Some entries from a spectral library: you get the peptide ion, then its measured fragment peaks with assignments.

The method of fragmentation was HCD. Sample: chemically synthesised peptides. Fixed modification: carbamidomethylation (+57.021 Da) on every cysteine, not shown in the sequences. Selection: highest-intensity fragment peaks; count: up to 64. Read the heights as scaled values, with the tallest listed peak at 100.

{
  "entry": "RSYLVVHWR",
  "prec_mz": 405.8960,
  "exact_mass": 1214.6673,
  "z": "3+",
  "peaks": [[110.071,16,"H immonium"],[112.087,1,"R-NH3 immonium"],[129.103,2],[136.076,3,"Y immonium"],[159.092,1,"W immonium"],[171.149,1],[175.119,8,"y1"],[190.108,1],[237.134,2,"int(VH)"],[244.141,1,"b2"],[246.650,1],[249.632,45,"y3²⁺"],[260.648,3,"b4²⁺"],[299.167,25,"y4²⁺"],[310.182,2,"b5²⁺"],[324.145,1,"int(HW)"],[344.171,3,"y2-NH3"],[348.701,5,"y5²⁺"],[361.198,38,"y2"],[379.208,2,"a3"],[386.214,3],[399.893,2,"precursor-H2O³⁺"],[400.223,7,"precursor-NH3³⁺"],[414.246,1],[428.245,7,"b7²⁺"],[463.219,1],[481.231,3,"y3-NH3"],[492.293,9,"a4"],[498.257,100,"y3"],[503.261,1,"b4-NH3"],[520.288,90,"b4"],[530.291,3,"y8²⁺"],[560.791,1],[578.819,1],[580.298,2,"y4-NH3"],[591.362,14,"a5"],[597.326,65,"y4"],[602.332,1,"b5-NH3"],[607.314,1],[619.356,77,"b5"],[690.430,9,"a6"],[696.394,12,"y5"],[718.425,26,"b6"]]
}
Est. probability: 99%

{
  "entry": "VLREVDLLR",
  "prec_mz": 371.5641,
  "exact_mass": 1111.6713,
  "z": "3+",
  "peaks": [[175.119,6,"y1"],[185.165,8,"a2"],[199.181,1],[201.124,2],[213.160,2,"b2"],[235.658,1],[249.655,2,"b4²⁺"],[253.166,1],[271.177,1,"y2-NH3"],[285.192,20],[288.203,12,"y2"],[356.703,2,"b6²⁺"],[357.225,1],[399.233,1,"int(LRE)"],[401.287,17,"y3"],[416.242,4],[441.762,3,"y7-H2O²⁺"],[450.767,32,"y7²⁺"],[470.309,4,"a4"],[472.786,2],[498.304,19,"b4"],[500.247,4,"int(REVD)"],[507.309,100,"y8²⁺"],[516.314,19,"y4"],[529.328,4],[597.373,2,"b5"],[613.331,7],[712.399,6,"b6"],[726.415,2,"y6-H2O"],[744.426,1,"y6"]]
}
Est. probability: 99%

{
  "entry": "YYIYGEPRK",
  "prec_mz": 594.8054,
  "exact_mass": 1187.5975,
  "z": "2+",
  "peaks": [[129.102,11,"y1-H2O"],[136.076,14,"Y immonium"],[147.112,4,"y1"],[175.118,3],[268.163,2],[277.156,3,"int(YI)"],[299.139,63,"a2"],[299.178,3],[327.134,98,"b2"],[375.201,4,"y6²⁺"],[395.197,3],[400.268,18,"y3"],[431.742,58,"y7²⁺"],[440.218,40,"b3"],[490.202,3],[513.275,20,"y8²⁺"],[529.311,5,"y4"],[530.771,12],[540.772,4],[541.790,11],[551.291,7],[552.769,49],[555.267,3],[561.780,3],[562.268,11],[562.783,5],[563.286,18],[565.277,3],[566.274,6],[566.804,4],[572.286,4],[572.759,3],[573.346,2],[575.289,7,"a4"],[576.278,3],[576.777,4],[577.282,6],[577.791,9],[578.288,9],[579.280,2],[580.303,5],[583.295,2],[585.271,47,"b4-H2O"],[585.558,3],[585.783,40],[586.340,65,"y5"],[588.629,6],[588.956,6],[589.289,6],[590.054,3],[590.313,2],[590.535,6],[590.803,5],[591.691,4],[599.378,3],[603.288,8,"b4"],[688.865,2],[749.394,100,"y6"],[789.354,6,"b6"],[862.479,71,"y7"],[862.674,3],[1025.552,6,"y8"],[1042.519,2],[1060.527,3]]
}
Est. probability: 99%